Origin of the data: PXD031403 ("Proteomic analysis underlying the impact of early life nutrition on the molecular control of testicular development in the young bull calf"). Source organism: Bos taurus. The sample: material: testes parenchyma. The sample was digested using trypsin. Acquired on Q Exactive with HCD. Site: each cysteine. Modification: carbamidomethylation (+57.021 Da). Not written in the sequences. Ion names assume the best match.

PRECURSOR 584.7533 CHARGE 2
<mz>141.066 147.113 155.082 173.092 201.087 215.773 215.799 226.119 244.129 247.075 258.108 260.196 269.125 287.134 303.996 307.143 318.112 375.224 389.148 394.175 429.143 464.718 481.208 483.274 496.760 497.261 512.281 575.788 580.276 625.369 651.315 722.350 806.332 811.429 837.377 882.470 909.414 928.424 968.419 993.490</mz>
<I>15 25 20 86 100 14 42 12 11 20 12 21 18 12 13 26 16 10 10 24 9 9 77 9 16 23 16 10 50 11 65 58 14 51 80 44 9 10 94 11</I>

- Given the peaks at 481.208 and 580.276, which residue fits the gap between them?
  The gap equals 99.068 and corresponds to valine (V), which has a residue mass of 99.068.

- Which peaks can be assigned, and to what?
  201.087 is b2, 968.419 is y9, 173.092 is a2, 837.377 is y8, 481.208 is y4, 651.315 is y6, 722.350 is y7, 580.276 is y5, 307.143 is y2, 147.113 is y1, 394.175 is y3, 247.075 is int MD, 318.112 is int MDA, 258.108 is int DAA, 389.148 is int MDAA, 429.143 is b4-H2O

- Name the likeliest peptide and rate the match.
  #1 AEMDAAVSSCK - 99%